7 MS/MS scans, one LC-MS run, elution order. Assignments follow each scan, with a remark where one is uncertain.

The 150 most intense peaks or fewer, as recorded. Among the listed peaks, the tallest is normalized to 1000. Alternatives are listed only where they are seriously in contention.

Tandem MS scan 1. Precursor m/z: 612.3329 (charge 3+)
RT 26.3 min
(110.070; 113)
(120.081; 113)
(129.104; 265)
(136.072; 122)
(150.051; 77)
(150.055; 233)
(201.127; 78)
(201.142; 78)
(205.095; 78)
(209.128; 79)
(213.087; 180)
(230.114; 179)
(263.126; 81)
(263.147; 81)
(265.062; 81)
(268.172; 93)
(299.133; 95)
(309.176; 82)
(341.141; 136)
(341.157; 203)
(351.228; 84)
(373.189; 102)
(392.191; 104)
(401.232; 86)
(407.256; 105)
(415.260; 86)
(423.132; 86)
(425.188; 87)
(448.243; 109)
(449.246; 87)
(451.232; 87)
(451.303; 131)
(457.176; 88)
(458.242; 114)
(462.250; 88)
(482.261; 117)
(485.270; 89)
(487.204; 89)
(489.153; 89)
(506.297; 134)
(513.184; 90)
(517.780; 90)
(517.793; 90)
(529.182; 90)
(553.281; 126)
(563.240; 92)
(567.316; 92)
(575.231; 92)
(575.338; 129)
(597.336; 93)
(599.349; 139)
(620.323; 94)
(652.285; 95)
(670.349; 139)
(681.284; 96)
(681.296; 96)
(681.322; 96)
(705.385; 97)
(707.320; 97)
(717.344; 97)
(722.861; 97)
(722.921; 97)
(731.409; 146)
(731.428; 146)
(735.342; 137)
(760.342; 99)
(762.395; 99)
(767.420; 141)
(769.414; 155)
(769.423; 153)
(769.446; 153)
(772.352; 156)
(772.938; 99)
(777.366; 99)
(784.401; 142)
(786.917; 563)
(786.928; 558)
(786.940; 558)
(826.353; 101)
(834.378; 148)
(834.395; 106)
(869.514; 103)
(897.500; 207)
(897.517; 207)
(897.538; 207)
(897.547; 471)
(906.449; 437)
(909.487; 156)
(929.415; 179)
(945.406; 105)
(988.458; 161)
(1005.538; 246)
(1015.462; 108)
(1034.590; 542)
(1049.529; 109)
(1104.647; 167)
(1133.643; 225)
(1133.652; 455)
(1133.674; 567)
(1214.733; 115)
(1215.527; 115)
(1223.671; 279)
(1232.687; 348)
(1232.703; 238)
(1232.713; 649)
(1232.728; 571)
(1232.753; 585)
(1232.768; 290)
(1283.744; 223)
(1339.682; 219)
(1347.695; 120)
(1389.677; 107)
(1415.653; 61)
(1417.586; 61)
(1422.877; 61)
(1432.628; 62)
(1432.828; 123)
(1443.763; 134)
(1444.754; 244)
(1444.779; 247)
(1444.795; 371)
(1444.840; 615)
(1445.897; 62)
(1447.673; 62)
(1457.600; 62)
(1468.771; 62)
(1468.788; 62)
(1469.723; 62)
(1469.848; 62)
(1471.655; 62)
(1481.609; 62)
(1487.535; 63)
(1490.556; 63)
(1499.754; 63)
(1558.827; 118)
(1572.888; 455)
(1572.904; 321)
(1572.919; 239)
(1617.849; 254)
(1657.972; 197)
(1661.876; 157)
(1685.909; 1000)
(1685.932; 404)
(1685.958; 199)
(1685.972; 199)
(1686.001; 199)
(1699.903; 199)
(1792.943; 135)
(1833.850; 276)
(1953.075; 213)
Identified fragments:
897.517  b8
517.793  b9++
1133.643  b10
1232.713  b11
1444.795  b13
786.928  b14++
1685.932  b15
373.189  y3-H2O
209.128  b2-NH3
110.070  immonium H
Best match: KPPQYIAVHVVPDQLM, probability 0.90
Chemical formula: C85H135N21O22S; Precursor mass error: -2.3 ppm; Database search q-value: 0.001; Order not shown by the fragments: K1-V8, P12-D13

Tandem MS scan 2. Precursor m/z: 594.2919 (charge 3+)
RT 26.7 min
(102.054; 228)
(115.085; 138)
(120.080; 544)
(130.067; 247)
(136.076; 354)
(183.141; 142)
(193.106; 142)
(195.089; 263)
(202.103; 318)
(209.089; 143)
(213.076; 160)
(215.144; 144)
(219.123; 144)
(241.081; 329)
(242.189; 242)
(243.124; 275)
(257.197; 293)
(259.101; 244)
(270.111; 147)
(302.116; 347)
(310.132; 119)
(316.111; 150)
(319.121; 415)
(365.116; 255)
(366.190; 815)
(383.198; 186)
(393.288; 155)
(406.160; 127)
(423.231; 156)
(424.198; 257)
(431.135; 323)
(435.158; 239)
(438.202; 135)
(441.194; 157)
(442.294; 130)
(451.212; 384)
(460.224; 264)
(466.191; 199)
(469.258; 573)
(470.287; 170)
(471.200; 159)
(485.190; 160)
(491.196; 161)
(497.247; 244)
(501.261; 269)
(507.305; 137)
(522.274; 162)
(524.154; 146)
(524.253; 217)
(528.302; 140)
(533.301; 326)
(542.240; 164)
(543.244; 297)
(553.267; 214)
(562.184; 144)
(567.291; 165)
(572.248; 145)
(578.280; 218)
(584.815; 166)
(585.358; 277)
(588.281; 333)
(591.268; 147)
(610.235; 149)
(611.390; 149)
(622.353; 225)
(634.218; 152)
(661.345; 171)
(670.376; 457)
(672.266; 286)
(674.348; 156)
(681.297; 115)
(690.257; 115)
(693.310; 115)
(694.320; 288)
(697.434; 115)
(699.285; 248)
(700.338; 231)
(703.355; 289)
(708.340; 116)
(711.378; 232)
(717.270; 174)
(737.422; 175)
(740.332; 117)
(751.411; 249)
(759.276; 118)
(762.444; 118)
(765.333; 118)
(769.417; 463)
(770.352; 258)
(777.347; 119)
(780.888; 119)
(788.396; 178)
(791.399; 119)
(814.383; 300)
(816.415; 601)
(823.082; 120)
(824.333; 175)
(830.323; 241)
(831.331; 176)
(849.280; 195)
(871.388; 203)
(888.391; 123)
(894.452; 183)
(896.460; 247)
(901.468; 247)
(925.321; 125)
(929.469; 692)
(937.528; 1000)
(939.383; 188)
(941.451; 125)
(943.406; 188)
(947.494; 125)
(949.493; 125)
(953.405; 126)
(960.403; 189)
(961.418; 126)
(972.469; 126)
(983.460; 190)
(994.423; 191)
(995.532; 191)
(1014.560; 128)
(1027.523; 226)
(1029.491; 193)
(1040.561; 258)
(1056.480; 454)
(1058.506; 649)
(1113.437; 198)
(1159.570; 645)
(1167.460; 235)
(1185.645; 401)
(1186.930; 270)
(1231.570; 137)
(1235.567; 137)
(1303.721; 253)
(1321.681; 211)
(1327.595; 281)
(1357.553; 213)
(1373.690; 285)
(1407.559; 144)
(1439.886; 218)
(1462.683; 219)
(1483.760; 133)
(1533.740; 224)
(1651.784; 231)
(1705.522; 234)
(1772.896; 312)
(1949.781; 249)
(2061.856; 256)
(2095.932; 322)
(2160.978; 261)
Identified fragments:
791.399  y8
770.352  y15++
242.189  b2
703.355  b6
816.415  b7
460.224  b8++
524.253  b10++
1462.683  b14
451.212  b8-H2O++
972.469  b9-H2O
1029.491  b10-H2O
588.281  precursor-H2O+++
102.054  immonium E
Best match: KITDNMLCAGTKEGGKD, probability 0.40; else none of these, probability 0.60

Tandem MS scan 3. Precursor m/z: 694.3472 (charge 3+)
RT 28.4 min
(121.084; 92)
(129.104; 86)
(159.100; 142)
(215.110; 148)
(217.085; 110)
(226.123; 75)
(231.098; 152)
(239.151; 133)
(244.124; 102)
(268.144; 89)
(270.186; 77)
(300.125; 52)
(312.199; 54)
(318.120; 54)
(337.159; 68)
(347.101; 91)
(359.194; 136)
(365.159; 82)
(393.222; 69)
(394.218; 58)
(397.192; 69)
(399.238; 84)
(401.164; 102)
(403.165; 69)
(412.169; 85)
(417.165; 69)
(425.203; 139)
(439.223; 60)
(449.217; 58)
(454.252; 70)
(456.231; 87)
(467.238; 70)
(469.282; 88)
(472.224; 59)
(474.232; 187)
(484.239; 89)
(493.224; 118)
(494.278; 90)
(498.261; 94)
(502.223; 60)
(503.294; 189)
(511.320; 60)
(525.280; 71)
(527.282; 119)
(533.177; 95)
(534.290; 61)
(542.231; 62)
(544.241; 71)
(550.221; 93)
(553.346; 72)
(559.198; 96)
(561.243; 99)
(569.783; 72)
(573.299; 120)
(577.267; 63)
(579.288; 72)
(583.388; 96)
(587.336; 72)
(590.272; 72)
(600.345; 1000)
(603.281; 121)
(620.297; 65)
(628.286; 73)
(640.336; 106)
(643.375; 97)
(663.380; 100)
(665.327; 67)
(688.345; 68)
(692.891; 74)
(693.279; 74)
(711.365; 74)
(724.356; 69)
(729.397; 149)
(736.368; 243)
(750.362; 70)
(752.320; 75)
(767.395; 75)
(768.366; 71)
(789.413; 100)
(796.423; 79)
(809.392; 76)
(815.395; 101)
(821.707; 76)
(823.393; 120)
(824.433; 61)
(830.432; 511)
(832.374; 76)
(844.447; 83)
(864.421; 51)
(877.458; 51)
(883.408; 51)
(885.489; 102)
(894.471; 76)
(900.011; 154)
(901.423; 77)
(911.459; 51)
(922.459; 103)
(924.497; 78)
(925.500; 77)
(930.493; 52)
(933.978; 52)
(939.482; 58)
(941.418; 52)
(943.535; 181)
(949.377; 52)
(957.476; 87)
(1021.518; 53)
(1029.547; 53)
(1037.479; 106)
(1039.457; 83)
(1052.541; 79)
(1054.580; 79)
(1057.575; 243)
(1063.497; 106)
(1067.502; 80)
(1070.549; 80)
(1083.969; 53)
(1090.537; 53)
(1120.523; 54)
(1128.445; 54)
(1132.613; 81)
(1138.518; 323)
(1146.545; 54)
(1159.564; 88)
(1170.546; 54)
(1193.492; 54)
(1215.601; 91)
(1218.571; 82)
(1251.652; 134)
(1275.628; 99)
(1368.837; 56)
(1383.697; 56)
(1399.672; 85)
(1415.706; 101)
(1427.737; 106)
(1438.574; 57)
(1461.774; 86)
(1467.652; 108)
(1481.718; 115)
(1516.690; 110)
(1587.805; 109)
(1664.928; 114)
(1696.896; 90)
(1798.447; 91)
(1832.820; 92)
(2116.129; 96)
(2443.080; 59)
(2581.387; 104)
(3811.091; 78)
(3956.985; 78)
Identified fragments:
503.294  y5
600.345  y6
729.397  y7
830.432  y8
943.535  y9
933.978  y16++
474.232  b4
573.299  b5
736.368  b6
922.459  b7
1138.518  b9
1481.718  b12
399.238  y4-NH3
711.365  y7-H2O
456.231  b4-H2O
1120.523  b9-H2O
561.243  b9-NH3++
688.345  precursor-H2O+++
449.217  internal-VYW
Best match: VDKMVYWTDITEPSIGRA, probability 0.90
Chemical formula: C93H145N23O29S; Precursor mass error: -4.9 ppm; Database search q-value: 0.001; Order not shown by the fragments: V1-D2, K3-M4, T8-D9, S14-A18

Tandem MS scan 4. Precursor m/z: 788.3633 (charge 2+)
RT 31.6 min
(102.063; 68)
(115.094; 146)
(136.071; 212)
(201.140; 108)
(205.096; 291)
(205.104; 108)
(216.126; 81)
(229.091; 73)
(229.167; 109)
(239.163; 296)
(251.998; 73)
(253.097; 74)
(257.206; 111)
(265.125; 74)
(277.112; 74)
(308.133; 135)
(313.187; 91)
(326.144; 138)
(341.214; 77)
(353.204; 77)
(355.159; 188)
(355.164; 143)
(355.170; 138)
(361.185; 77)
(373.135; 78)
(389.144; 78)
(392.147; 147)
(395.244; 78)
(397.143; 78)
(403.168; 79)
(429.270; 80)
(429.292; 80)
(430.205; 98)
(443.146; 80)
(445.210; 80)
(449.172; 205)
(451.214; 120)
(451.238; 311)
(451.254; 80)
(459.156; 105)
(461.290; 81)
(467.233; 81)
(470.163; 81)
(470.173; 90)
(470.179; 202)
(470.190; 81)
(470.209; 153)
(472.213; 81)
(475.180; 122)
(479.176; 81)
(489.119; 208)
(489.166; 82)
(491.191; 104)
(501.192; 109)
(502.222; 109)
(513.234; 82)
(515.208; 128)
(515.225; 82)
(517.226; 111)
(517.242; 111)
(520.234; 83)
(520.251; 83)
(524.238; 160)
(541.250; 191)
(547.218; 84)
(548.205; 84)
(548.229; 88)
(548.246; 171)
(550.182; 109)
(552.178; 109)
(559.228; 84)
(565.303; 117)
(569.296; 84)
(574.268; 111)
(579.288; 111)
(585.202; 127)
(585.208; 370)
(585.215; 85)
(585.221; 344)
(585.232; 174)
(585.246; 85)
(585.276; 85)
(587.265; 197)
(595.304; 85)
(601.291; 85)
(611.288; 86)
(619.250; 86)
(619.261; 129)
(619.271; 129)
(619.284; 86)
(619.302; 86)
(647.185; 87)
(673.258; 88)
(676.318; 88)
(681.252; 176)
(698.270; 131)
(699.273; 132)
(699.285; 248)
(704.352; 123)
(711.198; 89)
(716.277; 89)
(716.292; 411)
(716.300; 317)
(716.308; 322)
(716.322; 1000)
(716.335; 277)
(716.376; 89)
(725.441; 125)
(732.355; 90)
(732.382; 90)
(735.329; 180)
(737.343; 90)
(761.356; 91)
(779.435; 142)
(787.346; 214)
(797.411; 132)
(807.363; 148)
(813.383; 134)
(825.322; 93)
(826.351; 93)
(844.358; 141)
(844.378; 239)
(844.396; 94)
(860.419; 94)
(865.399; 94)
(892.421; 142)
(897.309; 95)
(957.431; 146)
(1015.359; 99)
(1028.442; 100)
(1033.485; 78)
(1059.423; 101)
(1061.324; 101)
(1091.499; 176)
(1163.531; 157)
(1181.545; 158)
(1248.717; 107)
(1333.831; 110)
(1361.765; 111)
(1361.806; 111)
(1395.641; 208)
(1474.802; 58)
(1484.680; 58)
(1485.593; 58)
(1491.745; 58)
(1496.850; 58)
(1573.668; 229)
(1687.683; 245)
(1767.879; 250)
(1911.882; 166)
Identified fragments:
491.191  y4
619.261  y5
716.308  y6
844.378  y8
205.096  b2
449.172  b4
548.229  b5
619.271  b6
732.355  b7
860.419  b9
699.285  y6-NH3
826.351  y8-H2O
Best match: GFEDVAIGAPQEDDL, probability 0.90
Chemical formula: C68H102N16O27; Precursor mass error: +1.3 ppm; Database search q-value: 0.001; Order not shown by the fragments: G1-F2, E3-D4, G8-A9, E12-L15

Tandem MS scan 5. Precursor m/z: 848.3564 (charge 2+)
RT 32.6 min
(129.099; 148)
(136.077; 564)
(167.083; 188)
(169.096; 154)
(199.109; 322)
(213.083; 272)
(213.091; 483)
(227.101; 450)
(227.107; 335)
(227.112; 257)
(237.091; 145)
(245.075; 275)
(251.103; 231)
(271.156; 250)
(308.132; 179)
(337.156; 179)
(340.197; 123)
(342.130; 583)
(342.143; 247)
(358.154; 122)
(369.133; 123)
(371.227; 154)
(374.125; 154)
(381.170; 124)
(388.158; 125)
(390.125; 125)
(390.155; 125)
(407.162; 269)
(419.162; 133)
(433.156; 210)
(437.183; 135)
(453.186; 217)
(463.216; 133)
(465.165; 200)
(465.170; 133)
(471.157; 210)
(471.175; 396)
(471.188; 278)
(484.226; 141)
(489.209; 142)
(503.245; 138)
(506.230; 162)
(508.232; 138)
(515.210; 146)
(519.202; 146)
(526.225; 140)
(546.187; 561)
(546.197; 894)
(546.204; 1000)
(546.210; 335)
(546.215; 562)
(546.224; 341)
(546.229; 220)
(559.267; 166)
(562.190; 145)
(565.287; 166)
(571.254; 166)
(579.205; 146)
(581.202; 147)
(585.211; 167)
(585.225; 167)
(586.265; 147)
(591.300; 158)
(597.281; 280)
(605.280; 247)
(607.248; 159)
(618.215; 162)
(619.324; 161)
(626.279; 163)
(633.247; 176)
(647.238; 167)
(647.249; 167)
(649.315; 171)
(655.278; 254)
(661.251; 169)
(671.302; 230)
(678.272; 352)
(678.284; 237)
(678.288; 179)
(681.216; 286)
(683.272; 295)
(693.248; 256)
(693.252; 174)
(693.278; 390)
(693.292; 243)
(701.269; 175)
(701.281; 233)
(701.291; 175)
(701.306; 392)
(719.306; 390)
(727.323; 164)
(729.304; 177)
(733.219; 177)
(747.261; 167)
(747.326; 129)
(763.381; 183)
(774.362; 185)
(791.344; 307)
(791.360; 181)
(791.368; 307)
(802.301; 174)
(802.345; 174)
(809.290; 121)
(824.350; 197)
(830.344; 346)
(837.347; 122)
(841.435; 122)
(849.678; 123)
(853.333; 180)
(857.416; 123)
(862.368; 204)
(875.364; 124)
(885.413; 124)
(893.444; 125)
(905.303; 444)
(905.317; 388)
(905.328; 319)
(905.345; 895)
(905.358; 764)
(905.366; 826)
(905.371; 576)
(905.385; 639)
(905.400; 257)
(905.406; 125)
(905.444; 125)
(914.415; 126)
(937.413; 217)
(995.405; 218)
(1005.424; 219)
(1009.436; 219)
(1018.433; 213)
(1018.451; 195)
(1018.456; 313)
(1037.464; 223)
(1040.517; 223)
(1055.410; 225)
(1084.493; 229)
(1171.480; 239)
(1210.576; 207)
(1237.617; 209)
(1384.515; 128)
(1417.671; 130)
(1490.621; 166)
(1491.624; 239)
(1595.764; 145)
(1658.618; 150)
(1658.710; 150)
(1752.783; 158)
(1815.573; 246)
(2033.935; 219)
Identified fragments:
546.204  y5
693.278  y6
905.358  y8
1018.433  y9
465.165  b4
579.205  b5
678.272  b6
791.360  b7
1491.624  b13
562.190  b5-NH3
661.251  b6-NH3
136.077  immonium Y
Best match: GDYENVIPDFPEDEG, probability 0.90
Chemical formula: C74H102N16O30; Precursor mass error: +2.0 ppm; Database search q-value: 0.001; Order not shown by the fragments: G1-E4, P8-D9, P11-D13, E14-G15

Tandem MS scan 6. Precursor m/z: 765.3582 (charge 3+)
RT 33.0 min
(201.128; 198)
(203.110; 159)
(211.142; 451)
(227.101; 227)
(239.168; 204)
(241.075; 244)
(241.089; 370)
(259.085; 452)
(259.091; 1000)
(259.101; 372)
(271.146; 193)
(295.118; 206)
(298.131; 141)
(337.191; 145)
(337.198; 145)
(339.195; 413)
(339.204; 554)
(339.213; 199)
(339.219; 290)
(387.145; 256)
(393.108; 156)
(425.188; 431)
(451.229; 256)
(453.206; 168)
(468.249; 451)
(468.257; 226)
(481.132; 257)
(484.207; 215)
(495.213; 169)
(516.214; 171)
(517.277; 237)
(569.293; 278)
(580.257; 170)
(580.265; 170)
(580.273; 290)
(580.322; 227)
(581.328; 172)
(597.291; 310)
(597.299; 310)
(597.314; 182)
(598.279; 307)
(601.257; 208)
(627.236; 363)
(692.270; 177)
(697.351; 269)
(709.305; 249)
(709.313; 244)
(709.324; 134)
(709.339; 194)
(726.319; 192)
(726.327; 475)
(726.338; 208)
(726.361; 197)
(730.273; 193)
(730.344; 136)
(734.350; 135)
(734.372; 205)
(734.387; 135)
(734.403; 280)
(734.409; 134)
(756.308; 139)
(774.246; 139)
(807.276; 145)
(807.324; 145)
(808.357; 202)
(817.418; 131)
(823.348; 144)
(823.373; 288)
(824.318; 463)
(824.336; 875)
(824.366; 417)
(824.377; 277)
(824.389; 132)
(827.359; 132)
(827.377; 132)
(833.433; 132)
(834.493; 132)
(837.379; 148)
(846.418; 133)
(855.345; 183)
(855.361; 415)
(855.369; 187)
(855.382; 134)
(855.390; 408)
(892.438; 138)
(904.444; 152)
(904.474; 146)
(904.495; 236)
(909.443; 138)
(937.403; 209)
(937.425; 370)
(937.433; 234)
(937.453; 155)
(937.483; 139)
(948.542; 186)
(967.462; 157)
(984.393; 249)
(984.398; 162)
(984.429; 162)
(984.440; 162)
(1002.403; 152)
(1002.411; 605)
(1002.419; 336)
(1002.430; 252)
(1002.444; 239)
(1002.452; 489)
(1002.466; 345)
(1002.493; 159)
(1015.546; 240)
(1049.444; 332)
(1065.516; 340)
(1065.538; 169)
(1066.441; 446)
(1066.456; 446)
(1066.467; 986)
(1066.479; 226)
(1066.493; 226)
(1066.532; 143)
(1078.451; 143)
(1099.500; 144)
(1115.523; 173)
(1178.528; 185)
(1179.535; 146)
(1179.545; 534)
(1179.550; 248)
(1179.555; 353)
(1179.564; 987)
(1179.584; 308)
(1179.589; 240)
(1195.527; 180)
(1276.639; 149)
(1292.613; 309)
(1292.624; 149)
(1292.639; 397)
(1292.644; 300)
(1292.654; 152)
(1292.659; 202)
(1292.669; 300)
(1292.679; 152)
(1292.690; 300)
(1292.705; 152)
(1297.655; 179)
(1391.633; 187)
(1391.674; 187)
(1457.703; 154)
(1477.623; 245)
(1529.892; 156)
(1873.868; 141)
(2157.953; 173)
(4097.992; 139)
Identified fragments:
1002.430  y8
1115.523  y9
337.191  b3
451.229  b4
580.273  b5
709.313  b6
824.336  b7
937.425  b8
1066.467  b9
1179.555  b10
1292.639  b11
259.091  y2-H2O
807.324  b7-NH3
1049.444  b9-NH3
Best match: [Gln->pyro-Glu]-QPKNEEDIEIIPIQEEEEE, probability 0.90
Chemical formula: C98H152N22O41; Precursor mass error: +1.8 ppm; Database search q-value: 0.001; Order not shown by the fragments: Q1-K3, P12-E19

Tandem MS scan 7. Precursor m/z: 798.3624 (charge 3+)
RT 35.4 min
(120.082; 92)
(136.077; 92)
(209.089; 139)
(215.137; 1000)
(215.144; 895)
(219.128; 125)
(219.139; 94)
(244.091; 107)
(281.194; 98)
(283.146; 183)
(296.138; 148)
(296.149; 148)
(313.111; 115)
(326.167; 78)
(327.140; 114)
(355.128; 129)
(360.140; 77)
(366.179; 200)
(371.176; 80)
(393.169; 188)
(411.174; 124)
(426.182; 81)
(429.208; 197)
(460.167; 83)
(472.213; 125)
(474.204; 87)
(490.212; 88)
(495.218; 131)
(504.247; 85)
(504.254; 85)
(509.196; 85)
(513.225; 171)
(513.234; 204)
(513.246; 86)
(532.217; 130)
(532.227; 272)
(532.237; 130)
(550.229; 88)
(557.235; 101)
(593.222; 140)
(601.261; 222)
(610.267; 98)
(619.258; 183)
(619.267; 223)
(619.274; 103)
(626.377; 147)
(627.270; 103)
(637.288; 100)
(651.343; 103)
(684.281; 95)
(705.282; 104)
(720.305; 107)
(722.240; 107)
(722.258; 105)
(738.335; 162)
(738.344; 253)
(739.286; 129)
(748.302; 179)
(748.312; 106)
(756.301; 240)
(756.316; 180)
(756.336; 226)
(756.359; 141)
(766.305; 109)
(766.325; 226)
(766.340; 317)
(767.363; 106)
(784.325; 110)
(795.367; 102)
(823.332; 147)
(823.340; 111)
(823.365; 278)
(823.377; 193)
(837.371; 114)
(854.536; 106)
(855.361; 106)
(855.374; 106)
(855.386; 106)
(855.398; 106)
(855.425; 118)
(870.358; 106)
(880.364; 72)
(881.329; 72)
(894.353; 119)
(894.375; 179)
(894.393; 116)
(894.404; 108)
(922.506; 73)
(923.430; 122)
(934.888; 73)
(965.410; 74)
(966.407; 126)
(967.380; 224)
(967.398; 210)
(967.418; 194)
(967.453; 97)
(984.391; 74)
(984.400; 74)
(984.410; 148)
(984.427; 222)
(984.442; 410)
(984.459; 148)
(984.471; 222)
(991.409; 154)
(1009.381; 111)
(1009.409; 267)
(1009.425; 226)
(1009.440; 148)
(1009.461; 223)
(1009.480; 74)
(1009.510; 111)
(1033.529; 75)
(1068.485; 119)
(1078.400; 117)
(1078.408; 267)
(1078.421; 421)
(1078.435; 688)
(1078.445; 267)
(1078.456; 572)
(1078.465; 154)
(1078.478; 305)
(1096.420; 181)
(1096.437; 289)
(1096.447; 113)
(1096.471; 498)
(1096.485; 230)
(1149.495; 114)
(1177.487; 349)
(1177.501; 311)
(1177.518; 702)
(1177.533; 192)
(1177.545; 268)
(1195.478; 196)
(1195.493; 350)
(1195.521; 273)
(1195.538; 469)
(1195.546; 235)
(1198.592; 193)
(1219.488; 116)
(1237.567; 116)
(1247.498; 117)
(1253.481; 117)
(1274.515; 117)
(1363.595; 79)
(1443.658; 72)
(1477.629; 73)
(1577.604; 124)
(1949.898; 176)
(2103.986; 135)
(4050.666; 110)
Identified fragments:
215.137  y2
209.089  b2
532.227  b4
619.258  b5
766.325  b6
823.340  b7
894.393  b8
1009.409  b9
1096.447  b10
1195.521  b11
1363.595  b13
1477.629  b14
326.167  y3-H2O
601.261  b5-H2O
748.312  b6-H2O
991.409  b9-H2O
1078.435  b10-H2O
1177.501  b11-H2O
967.398  b18-NH3++
738.335  a6
120.082  immonium F
Best match: [Gln->pyro-Glu]-QPWHSFGADSVPANTENEVEPV, probability 0.90
Chemical formula: C106H149N27O37; Precursor mass error: +1.9 ppm; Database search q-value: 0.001; Order not shown by the fragments: Q1-P2, W3-H4, P12-A13, T15-E20, P21-V22

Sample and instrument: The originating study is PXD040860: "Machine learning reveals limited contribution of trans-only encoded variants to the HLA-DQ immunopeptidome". The sample is from Homo sapiens. HLA-DQ affinity purification with SPVL3 antibody from cell pellets, acid elution, offline C18 RP-HPLC fractionation at pH 2 (2-min fractions), with iRT peptides added; nanoLC C18 gradient, TripleTOF 5600, positive mode IDA with CID. Experimental condition: run type: fraction series; strain: IHW09031; material: HLA-homozygous B lymphoblastoid cells; medium: RPMI with 15% fetal bovine serum and sodium pyruvate; extract: HLA-DQ-bound peptides (SPVL3 antibody affinity eluate); fraction: RP-HPLC fraction 23. Digestion enzyme: none used. Source instrument: TripleTOF 5600.